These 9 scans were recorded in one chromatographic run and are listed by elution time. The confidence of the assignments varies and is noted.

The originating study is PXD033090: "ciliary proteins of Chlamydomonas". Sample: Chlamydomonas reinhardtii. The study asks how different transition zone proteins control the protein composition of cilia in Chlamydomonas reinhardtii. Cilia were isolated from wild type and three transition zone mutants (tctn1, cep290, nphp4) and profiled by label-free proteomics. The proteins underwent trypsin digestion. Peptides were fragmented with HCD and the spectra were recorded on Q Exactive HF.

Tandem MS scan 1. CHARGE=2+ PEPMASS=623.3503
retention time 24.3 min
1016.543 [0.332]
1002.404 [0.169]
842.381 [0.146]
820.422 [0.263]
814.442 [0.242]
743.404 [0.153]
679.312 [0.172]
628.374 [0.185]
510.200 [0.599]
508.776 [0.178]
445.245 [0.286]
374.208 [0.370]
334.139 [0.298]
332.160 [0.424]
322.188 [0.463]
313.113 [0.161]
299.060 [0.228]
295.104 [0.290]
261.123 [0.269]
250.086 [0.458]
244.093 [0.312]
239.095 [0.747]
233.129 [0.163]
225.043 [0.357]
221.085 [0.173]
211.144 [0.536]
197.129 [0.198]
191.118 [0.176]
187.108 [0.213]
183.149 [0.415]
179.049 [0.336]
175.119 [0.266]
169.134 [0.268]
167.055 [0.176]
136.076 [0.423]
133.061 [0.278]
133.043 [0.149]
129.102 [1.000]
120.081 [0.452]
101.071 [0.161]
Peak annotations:
m/z 820.422: y7
m/z 1016.543: y9
m/z 508.776: y9^2
m/z 129.102: y1-H2O
m/z 101.071: imm. Q
Best candidate: KTPVMAQLETK
Posterior probability: 0.60
Also possible: something else, probability 0.40

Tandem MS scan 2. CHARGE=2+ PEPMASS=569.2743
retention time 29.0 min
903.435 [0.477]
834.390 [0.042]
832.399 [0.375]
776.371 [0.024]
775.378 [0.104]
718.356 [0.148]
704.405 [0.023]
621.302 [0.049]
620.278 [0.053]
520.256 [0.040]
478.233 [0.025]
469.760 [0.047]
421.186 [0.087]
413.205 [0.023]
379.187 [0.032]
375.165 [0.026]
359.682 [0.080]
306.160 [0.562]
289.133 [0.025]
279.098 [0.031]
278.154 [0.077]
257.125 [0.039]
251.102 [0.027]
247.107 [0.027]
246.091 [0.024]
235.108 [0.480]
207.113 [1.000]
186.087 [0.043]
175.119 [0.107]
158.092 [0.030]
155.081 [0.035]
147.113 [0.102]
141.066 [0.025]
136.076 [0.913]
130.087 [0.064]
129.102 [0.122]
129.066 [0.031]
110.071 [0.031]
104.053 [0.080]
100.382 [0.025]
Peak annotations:
m/z 175.119: y1
m/z 306.160: y2
m/z 421.186: y3
m/z 520.256: y4
m/z 621.302: y5
m/z 718.356: y6
m/z 359.682: y6^2
m/z 775.378: y7
m/z 903.435: y9
m/z 235.108: b2
m/z 158.092: y1-NH3
m/z 289.133: y2-NH3
m/z 379.187: y7-H2O^2
m/z 207.113: a2
m/z 129.066: internal-AG
m/z 155.081: internal-GP
m/z 186.087: internal-AGG
m/z 413.205: internal-PTVD
m/z 104.053: imm. M
m/z 136.076: imm. Y
Best candidate: AYAGGPTVDMR
Posterior probability: 0.99
Bond coverage: 8 of 10; Stretches of unproven order: A1-Y2, A3-G4

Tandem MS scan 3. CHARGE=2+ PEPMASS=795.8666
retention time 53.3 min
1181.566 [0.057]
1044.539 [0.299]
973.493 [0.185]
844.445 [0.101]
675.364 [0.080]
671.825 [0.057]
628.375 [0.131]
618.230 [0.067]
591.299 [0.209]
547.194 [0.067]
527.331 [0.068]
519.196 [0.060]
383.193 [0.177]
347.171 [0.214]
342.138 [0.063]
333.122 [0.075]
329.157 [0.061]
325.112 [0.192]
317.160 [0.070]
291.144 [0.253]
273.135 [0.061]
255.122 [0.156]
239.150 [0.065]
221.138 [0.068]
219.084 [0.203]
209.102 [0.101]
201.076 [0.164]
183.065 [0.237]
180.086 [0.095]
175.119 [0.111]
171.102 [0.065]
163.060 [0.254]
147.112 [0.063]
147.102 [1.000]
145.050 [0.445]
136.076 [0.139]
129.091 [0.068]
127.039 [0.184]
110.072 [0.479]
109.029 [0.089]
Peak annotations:
m/z 175.119: y1
m/z 527.331: y5
m/z 628.375: y6
m/z 844.445: y8
m/z 973.493: y9
m/z 1044.539: y10
m/z 591.299: y11^2
m/z 547.194: b4
m/z 618.230: b5
m/z 219.084: a2
m/z 110.072: imm. H
m/z 136.076: imm. Y
Best candidate: DMYHAETDTPALAR
Posterior probability: 0.99
Bond coverage: 7 of 13; Stretches of unproven order: D1-Y3, T7-D8, P10-A13

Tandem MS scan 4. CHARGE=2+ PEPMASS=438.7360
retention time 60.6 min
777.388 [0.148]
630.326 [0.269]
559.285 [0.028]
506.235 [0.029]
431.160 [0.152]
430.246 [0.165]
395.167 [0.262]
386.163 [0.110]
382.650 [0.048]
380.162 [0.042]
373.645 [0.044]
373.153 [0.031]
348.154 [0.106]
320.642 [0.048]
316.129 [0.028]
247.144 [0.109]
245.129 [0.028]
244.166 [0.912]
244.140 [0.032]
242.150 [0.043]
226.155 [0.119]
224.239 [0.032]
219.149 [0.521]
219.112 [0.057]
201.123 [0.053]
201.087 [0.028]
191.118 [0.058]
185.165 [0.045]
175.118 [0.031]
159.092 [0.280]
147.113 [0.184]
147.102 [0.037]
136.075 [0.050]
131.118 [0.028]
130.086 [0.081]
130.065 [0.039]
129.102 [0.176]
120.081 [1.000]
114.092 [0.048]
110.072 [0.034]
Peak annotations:
m/z 147.113: y1
m/z 244.166: y2
m/z 430.246: y3
m/z 559.285: y4
m/z 630.326: y5
m/z 777.388: y6
m/z 247.144: b2
m/z 129.102: y1-H2O
m/z 130.086: y1-NH3
m/z 226.155: y2-H2O
m/z 219.149: a2
m/z 191.118: internal-FA-CO
m/z 201.087: internal-AE
m/z 219.112: internal-FA
m/z 316.129: internal-EW
m/z 348.154: internal-FAE
m/z 120.081: imm. F
m/z 159.092: imm. W
Best candidate: VFAEWPK
Posterior probability: 0.99
Bond coverage: 6 of 6; Stretches of unproven order: none

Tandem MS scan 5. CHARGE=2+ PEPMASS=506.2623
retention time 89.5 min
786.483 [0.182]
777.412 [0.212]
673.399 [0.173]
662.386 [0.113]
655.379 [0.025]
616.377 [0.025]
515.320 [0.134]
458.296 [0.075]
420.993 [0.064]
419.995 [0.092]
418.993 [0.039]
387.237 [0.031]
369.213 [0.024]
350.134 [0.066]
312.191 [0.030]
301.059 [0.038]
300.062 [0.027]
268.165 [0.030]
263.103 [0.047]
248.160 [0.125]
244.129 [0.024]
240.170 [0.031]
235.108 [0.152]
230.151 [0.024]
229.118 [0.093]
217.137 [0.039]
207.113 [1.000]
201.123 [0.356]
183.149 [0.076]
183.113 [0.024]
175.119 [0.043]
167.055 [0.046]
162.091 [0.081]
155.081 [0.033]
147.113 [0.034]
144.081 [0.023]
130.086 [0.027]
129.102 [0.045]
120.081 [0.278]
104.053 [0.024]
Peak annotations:
m/z 147.113: y1
m/z 248.160: y2
m/z 458.296: y4
m/z 515.320: y5
m/z 662.386: y6
m/z 777.412: y7
m/z 235.108: b2
m/z 350.134: b3
m/z 129.102: y1-H2O
m/z 130.086: y1-NH3
m/z 230.151: y2-H2O
m/z 207.113: a2
m/z 155.081: internal-GP
m/z 263.103: internal-FD
m/z 268.165: internal-GPI
m/z 312.191: internal-PIT
m/z 369.213: internal-GPIT
m/z 120.081: imm. F
Best candidate: SFDFGPITK
Posterior probability: 0.99
Bond coverage: 6 of 8; Stretches of unproven order: S1-F2, P6-I7

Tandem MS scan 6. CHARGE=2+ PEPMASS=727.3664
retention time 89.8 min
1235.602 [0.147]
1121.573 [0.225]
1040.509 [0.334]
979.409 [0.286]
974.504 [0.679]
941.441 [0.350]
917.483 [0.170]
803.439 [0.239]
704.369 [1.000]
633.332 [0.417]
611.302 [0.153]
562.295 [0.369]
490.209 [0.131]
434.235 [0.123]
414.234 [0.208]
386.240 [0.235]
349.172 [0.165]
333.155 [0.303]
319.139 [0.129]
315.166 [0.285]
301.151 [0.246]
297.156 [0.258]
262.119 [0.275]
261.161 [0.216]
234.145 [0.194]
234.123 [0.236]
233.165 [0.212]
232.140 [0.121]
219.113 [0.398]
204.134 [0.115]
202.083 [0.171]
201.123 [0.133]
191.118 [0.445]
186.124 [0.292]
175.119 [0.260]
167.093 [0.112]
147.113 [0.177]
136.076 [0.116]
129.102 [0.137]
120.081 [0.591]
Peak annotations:
m/z 175.119: y1
m/z 434.235: y4
m/z 562.295: y6
m/z 633.332: y7
m/z 704.369: y8
m/z 803.439: y9
m/z 917.483: y10
m/z 974.504: y11
m/z 1121.573: y12
m/z 1235.602: y13
m/z 219.113: b2
m/z 333.155: b3
m/z 191.118: a2
m/z 234.123: internal-FN-CO
m/z 262.119: internal-FN
m/z 301.151: internal-AGAT
m/z 319.139: internal-NFG
m/z 120.081: imm. F
Best candidate: AFNFGNVAAGATASR
Posterior probability: 0.99
Bond coverage: 10 of 14; Stretches of unproven order: A1-F2, G10-A11, T12-S14
Probably mixed in: ISNVVGC(cam)LYVDSK/2 at m/z 727.37, with y1 147.113, b2 201.123, y2 234.145, b3 315.166, y3 349.172, b4 414.234, y5 611.302, y8 941.441, y9 1040.509

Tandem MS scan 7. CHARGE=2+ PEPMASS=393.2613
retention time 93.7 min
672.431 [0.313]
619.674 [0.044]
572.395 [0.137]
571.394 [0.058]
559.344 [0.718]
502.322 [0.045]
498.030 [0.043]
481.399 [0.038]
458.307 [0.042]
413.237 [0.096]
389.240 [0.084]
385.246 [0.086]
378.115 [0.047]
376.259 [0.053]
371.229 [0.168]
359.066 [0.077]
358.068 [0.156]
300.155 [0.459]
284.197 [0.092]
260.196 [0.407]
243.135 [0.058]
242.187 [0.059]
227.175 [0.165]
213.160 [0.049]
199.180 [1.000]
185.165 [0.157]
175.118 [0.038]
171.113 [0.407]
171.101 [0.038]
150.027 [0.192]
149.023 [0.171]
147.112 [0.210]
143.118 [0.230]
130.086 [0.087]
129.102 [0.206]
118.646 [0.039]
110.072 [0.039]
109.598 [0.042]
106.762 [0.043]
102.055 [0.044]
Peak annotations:
m/z 147.112: y1
m/z 260.196: y2
m/z 389.240: y3
m/z 502.322: y4
m/z 559.344: y5
m/z 672.431: y6
m/z 227.175: b2
m/z 284.197: b3
m/z 129.102: y1-H2O
m/z 130.086: y1-NH3
m/z 242.187: y2-H2O
m/z 371.229: y3-H2O
m/z 199.180: a2
m/z 143.118: internal-LG-CO
m/z 171.113: internal-LG
m/z 243.135: internal-LE
m/z 300.155: internal-GLE
m/z 413.237: internal-LGLE
m/z 102.055: imm. E
Best candidate: LLGLELK
Posterior probability: 0.99
Bond coverage: 6 of 6; Stretches of unproven order: none

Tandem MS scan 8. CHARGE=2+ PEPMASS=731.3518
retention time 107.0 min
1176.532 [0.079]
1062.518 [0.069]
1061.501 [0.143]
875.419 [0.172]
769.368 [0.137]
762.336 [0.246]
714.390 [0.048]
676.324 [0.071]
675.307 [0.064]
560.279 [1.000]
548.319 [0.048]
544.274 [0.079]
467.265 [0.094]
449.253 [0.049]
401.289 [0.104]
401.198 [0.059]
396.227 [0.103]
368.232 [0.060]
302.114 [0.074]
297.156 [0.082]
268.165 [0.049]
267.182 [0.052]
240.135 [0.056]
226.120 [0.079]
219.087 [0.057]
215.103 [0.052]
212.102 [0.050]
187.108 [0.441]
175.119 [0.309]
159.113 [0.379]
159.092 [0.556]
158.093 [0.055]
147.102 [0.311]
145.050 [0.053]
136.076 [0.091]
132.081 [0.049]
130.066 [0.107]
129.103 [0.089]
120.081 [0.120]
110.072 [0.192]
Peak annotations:
m/z 175.119: y1
m/z 560.279: y6
m/z 675.307: y7
m/z 762.336: y8
m/z 875.419: y9
m/z 1061.501: y10
m/z 1176.532: y11
m/z 187.108: b2
m/z 401.198: b4
m/z 158.093: y1-NH3
m/z 268.165: b3-H2O
m/z 159.113: a2
m/z 215.103: internal-VD
m/z 302.114: internal-DW
m/z 159.092: imm. W
Best candidate: SVVDWLSDPGSSGR
Posterior probability: 0.99
Bond coverage: 8 of 13; Stretches of unproven order: S1-V2, P9-G13

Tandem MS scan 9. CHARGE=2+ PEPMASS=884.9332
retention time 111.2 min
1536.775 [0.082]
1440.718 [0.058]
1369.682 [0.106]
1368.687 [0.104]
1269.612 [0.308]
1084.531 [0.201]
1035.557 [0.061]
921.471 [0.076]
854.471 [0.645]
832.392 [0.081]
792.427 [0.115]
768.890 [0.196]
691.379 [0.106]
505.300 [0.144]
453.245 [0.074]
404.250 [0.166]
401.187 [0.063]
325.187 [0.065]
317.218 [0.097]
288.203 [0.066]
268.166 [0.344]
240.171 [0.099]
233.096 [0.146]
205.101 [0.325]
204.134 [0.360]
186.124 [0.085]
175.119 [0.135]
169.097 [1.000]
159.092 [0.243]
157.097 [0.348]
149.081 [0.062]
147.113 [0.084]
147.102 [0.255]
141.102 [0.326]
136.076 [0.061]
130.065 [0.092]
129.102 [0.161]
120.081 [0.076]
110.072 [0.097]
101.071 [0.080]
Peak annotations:
m/z 147.113: y1
m/z 204.134: y2
m/z 317.218: y3
m/z 404.250: y4
m/z 505.300: y5
m/z 691.379: y6
m/z 792.427: y7
m/z 921.471: y8
m/z 1084.531: y9
m/z 1269.612: y11
m/z 1368.687: y12
m/z 1536.775: y14
m/z 768.890: y14^2
m/z 233.096: b2
m/z 401.187: b4
m/z 129.102: y1-H2O
m/z 186.124: y2-H2O
m/z 205.101: a2
m/z 268.166: internal-PAV
m/z 325.187: internal-PAVG
m/z 453.245: internal-PAVGQ
m/z 101.071: imm. Q
m/z 136.076: imm. Y
m/z 159.092: imm. W
m/z 1369.682: y12+i
Best candidate: TMPAVGQYETWTSIGK
Posterior probability: 0.99
Bond coverage: 12 of 15; Stretches of unproven order: T1-M2, P3-A4, G6-Q7